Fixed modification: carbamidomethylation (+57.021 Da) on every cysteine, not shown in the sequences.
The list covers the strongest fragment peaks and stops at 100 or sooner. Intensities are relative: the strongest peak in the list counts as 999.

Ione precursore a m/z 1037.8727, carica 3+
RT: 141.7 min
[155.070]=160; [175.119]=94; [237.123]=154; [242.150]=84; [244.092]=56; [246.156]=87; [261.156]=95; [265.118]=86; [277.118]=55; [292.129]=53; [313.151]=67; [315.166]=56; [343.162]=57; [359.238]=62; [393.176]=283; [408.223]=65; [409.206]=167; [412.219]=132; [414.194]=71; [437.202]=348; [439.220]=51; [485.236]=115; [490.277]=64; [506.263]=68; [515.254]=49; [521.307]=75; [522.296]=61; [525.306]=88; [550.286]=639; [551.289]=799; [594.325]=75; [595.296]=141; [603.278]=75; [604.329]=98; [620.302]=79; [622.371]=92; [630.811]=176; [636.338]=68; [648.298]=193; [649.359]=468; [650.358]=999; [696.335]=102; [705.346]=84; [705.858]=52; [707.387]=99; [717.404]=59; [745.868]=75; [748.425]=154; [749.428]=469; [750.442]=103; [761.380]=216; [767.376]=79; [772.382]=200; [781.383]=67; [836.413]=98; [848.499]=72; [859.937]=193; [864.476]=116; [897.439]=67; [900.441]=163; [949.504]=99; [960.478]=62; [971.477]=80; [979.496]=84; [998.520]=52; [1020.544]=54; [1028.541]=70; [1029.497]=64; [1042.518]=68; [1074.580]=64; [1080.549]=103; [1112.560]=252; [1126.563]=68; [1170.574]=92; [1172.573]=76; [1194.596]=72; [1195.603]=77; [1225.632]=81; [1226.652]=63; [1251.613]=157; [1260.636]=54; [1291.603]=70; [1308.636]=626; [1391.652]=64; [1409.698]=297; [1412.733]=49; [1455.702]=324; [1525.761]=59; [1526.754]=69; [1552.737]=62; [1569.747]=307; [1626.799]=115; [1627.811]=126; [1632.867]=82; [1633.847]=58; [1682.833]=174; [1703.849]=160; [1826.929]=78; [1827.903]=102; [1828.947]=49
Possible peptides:
1. AGDVAAYIPTNVISITDGQIYLEADLFNK (strong, 90%)
Elemental formula: C141H219N33O46
Explained intensity: 16%
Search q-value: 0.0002
Protein's organism: Aquifex aeolicus
Measured neutral mass: 3110.596 Da
Fragment annotation:
261.156: y2 +NK
408.223: y3 +F
521.307: y4 +L
636.338: y5 +D
836.413: y7 +EA
949.504: y8 +L
1112.560: y9 +Y
1225.632: y10 +I
705.858: y12(2+) +GQ
1525.761: y13 +D
1626.799: y14 +T
1826.929: y16 +SI
244.092: b3 +AGD
343.162: b4 +V
414.194: b5 +A
485.236: b6 +A
648.298: b7 +Y
761.380: b8 +I
1172.573: b12
604.329: y10-H2O(2+)
315.166: a4
1526.754: y13 13C
1627.811: y14 13C
Likely co-fragmented peptide: TYQLNFGGNTDFLNMLAR [z=2] - y1 175.119, y2 246.156, b2 265.118, y3 359.238, b3 393.176, y4 490.277, b4 506.263, b5 620.302, y6 717.404, b6 767.376, y7 864.476, y8 979.496, y9 1080.549, y10 1194.596, y11 1251.613, y12 1308.636, y13 1455.702, y14 1569.747, y15 1682.833

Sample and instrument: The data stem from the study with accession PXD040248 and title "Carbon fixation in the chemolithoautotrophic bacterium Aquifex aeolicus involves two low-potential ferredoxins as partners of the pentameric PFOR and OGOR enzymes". Taxon: Aquifex aeolicus. Sample conditions: strain: VF5; material: cells; medium: SME mineral medium with thiosulfate under H2/CO2; time: late exponential phase; extract: total protein extract (5% SDS), S-Trap digestion. Digestion of the proteins employed trypsin. Mass spectrometer: Q Exactive. Fragmentation method: HCD.